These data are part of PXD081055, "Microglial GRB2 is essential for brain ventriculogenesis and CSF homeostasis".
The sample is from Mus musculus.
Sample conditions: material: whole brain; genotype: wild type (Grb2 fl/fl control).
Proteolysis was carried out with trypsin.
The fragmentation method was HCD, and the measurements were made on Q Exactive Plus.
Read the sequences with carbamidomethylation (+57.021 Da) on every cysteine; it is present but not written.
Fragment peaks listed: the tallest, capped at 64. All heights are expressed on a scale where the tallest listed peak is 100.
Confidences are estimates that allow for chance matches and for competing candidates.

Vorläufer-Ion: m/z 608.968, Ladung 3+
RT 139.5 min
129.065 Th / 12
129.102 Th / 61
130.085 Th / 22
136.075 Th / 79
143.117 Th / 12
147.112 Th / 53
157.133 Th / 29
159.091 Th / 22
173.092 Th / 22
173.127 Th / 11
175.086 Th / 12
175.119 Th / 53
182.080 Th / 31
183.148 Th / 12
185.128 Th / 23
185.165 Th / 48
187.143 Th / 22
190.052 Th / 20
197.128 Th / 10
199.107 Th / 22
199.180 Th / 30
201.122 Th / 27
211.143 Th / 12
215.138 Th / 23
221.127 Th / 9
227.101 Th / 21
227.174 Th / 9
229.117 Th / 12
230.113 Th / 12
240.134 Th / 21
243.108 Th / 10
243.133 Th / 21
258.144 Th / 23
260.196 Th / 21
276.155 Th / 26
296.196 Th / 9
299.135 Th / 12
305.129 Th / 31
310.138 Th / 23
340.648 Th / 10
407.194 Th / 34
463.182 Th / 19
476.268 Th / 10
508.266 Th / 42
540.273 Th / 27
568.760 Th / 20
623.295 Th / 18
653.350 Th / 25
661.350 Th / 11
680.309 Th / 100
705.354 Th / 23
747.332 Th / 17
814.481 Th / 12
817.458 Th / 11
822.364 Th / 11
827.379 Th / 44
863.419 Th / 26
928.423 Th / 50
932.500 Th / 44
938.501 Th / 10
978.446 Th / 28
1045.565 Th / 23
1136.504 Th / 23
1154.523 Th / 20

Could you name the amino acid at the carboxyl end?
R (arginine).

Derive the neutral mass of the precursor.
1823.882 Da. Working: subtract the proton mass 1.00728 from the m/z, then multiply by 3.

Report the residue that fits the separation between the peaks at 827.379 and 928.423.
A residue mass of 101.048, that of threonine (T), matches the observed gap of 101.044.

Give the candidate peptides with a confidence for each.
1. IATQGSLPETFGDFWR (secure, 99%)

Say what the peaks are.
y1 = 175.119, y3 = 508.266, y4 = 623.295, y5 = 680.309, y6 = 827.379, y7 = 928.423, y9 = 1154.523, b2 = 185.128, y9-H2O = 1136.504, y9-H2O^2 = 568.760, b6-H2O = 540.273, b7-H2O = 653.350, a2 = 157.133, int GSL-H2O = 240.134, int GSL = 258.144, imm. W = 159.091

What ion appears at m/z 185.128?
Peak m/z 185.128 -> b2: the first 2 residues (IA), charge 1+.

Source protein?
Receptor-type tyrosine-protein phosphatase delta (Ptprd, Q64487), residues 1426 to 1441; number of other genes with the same peptide: 1.

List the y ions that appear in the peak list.
y1, y3, y4, y5, y6, y7 and y9.